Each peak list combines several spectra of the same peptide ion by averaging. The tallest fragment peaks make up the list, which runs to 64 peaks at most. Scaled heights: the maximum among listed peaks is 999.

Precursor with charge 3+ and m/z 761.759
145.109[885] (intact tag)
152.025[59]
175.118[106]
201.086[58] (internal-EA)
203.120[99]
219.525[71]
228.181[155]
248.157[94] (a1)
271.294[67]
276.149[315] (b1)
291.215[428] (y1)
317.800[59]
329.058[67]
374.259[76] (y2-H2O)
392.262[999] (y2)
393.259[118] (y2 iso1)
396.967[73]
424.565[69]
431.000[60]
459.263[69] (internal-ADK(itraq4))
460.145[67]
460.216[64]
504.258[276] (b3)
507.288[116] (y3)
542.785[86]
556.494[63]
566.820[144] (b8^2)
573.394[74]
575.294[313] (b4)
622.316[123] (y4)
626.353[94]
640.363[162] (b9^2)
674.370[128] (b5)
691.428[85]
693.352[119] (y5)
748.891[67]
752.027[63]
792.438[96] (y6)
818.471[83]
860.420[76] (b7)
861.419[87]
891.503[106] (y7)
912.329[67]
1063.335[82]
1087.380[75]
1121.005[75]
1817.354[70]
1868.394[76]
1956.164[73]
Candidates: {"(itraq4)-MVEAVADK(itraq4)FIVVADDTK(itraq4)": "99%"}
Molecular formula: C94[13C]9H171N22[15N]3O30S
Matched intensity: 68%
Bond coverage: 14 of 16
Species: Arabidopsis thaliana
Order not fixed by the main ion series: V2-E3, A6-D7

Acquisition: The sample was sourced from Arabidopsis thaliana. How were the ions fragmented? By HCD.